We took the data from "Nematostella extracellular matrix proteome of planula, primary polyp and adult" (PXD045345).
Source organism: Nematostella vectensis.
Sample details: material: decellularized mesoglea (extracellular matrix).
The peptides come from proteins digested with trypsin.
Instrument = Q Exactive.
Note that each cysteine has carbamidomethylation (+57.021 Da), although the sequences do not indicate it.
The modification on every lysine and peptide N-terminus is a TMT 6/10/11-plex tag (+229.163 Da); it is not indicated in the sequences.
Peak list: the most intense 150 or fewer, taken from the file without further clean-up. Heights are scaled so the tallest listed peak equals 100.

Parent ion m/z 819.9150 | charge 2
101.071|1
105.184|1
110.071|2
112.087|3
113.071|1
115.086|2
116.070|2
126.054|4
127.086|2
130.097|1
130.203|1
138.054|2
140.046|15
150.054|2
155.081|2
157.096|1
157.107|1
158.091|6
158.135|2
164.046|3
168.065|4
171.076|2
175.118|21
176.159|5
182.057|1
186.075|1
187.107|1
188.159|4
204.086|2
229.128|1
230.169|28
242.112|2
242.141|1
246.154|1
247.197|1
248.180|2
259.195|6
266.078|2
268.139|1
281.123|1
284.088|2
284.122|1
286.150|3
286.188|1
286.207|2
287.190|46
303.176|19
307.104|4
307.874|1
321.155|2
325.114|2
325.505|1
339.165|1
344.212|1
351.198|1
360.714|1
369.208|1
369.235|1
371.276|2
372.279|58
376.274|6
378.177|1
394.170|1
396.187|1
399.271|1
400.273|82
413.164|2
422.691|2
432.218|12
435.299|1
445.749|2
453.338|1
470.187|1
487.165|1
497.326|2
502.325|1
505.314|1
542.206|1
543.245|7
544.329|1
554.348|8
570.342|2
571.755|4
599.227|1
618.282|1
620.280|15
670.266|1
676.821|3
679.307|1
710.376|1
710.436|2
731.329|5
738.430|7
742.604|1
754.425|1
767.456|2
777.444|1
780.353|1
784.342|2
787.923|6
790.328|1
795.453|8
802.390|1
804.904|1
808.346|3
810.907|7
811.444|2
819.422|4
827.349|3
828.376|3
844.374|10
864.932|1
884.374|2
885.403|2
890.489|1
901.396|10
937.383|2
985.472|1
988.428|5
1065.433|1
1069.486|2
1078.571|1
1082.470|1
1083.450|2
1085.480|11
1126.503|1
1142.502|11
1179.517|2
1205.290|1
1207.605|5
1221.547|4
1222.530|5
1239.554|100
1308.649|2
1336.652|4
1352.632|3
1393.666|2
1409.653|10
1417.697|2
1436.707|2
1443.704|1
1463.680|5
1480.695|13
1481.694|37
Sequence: GLPGPSGP(ox)P(ox)GEEGAR, highly likely
Elemental formula: C66[13C]4H112N19[15N]O25
Cleavages seen: 14 of 14
Measured neutral mass: 1637.815 Da
Peak labels: 175.118 = y1 +R | 246.154 = y2 +A | 303.176 = y3 +G | 432.218 = y4 +E | 618.282 = y6 +GE | 731.329 = y7 +P(ox) | 844.374 = y8 +P(ox) | 422.691 = y8++ | 901.396 = y9 +G | 988.428 = y10 +S | 1085.480 = y11 +P | 543.245 = y11++ | 1142.502 = y12 +G | 571.755 = y12++ | 1239.554 = y13 +P | 620.280 = y13++ | 1352.632 = y14 +L | 676.821 = y14++ | 287.190 = b1 +G | 400.273 = b2 +L | 497.326 = b3 +P | 554.348 = b4 +G | 738.430 = b6 +PS | 795.453 = b7 +G | 1078.571 = b10 +P(ox)P(ox)G | 1207.605 = b11 +E | 1336.652 = b12 +E | 1393.666 = b13 +G | 157.107 = y1-H2O | 158.091 = y1-NH3 | 229.128 = y2-NH3 | 286.150 = y3-NH3 | 827.349 = y8-NH3 | 884.374 = y9-NH3 | 1221.547 = y13-H2O | 1222.530 = y13-NH3 | 777.444 = b7-H2O | 890.489 = b8-H2O | 259.195 = a1 | 372.279 = a2 | 710.436 = a6 | 767.456 = a7 | 1308.649 = a12 | 810.907 = parent-H2O++ | 127.086 = int. PG-CO | 155.081 = int. PG | 171.076 = int. GP(ox) | 242.112 = int. GPS | 284.122 = int. GP(ox)P(ox) | 339.165 = int. PGPS | 396.187 = int. PGPSG | 413.164 = int. P(ox)P(ox)GE | 542.206 = int. P(ox)P(ox)GEE | 599.227 = int. P(ox)P(ox)GEEG | 112.087 = immonium R-NH3 | 230.169 = tag ion